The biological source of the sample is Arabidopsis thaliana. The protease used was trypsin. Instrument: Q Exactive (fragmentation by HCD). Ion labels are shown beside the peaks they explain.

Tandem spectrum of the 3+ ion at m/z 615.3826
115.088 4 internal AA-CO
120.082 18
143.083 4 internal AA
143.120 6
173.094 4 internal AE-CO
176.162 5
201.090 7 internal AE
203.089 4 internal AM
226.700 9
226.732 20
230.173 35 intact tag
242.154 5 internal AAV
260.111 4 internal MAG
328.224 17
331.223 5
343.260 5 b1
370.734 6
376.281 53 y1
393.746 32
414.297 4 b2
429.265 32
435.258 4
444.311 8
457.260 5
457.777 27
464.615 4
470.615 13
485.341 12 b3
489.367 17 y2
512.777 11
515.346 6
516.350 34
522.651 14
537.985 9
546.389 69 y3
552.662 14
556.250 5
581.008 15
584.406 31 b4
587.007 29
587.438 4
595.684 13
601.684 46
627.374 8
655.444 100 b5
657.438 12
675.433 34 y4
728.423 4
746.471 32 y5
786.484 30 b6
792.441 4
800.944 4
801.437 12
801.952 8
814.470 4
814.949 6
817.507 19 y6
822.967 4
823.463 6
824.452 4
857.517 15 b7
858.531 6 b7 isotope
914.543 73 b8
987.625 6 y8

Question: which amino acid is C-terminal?
K = lysine.

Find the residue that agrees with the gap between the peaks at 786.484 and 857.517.
Difference 71.033, in line with alanine (A) (residue mass 71.037).

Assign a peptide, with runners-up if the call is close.
[+229.1629]-LAAVAMAGLAAEGLK[+229.1629]
Posterior probability: 0.99

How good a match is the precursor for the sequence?
The theoretical value, m/z 615.3742, yields a relative error of +13.7 ppm.

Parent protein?
(thale cress) hypothetical protein (AN1_LOCUS8576, A0A5S9X0A3), residues 243 to 257 (not unique: other genes encoding it, 3).

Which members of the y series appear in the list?
y1, y2, y3, y4, y5, y6 and y8.